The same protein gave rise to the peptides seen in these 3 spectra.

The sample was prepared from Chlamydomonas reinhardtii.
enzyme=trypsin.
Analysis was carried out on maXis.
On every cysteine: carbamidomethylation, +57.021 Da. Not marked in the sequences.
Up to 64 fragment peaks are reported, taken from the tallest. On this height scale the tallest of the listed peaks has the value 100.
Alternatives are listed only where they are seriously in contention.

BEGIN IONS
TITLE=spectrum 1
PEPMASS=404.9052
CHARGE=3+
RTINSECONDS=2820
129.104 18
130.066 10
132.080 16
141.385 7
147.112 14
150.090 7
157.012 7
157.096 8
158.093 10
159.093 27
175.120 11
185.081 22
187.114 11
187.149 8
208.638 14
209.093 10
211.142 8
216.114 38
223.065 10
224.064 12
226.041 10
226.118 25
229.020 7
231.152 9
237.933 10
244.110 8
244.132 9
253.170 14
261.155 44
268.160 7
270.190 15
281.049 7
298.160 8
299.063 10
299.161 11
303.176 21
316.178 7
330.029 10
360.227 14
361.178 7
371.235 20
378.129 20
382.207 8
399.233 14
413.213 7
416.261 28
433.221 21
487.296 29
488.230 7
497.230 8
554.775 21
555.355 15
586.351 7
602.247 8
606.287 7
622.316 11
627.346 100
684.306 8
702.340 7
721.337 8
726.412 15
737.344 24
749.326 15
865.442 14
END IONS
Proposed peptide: IRELDVALQR
Probability: 99%
Matched peaks:
158.09: y1-NH3
175.12: y1
208.64: y3^2
253.17: b2-NH3
270.19: b2
303.18: y2
371.24: a3
382.21: b3-NH3
399.23: b3
416.26: y3
487.30: y4
627.35: b5
726.41: b6

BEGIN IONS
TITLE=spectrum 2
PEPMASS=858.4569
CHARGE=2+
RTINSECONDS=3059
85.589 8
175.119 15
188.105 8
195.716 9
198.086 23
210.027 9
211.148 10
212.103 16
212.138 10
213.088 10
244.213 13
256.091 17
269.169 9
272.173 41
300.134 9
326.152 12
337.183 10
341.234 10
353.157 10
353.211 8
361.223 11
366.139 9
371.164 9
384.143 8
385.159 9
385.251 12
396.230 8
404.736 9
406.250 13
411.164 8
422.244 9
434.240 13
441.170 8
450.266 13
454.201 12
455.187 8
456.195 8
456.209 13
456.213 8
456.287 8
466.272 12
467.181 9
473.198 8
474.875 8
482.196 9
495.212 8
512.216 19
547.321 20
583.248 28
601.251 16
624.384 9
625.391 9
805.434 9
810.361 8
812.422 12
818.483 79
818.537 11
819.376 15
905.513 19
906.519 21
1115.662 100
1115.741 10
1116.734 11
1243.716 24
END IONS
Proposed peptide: GGGATEGAPLSPPPAAIPR
Probability: 99%
Matched peaks:
175.12: y1
272.17: y2
326.15: b5-H2O
337.18: PPAA internal
385.25: y3
434.24: PPPAA internal
455.19: b6-H2O
456.29: y4
473.20: b6
512.22: b7-H2O
547.32: PPPAAI internal
583.25: b8-H2O
601.25: b8
624.38: y6
818.48: y8
905.51: y9
906.52: y9 13C
1115.66: y11
1243.72: y13

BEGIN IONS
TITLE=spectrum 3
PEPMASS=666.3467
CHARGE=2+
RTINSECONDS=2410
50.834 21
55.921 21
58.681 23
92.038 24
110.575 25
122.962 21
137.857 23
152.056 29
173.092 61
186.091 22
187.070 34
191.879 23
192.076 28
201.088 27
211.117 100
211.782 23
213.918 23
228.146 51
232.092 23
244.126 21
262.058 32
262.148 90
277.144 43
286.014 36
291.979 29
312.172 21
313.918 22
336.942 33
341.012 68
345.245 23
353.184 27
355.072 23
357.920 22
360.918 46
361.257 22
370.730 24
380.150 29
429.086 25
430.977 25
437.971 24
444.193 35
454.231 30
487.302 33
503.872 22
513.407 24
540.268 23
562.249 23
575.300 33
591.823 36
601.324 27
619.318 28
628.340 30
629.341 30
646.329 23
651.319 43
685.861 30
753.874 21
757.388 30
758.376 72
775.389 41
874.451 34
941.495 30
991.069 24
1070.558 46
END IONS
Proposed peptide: ARTEVAELAESR
Probability: 99%
Matched peaks:
211.12: b2-NH3
228.15: b2
262.15: y2
312.17: b3-NH3
540.27: b5-NH3
628.34: b6
757.39: b7
758.38: y7-NH3
775.39: y7
874.45: y8
941.50: b9
1070.56: b10

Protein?
Uncharacterized protein (CHLRE_06g273450v5, A0A2K3DNJ9).

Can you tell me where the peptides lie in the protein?
GGGATEGAPLSPPPAAIPR (24-42), IRELDVALQR (234-243), ARTEVAELAESR (311-322).

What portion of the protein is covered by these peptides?
Covered residues: 41/380 (11%).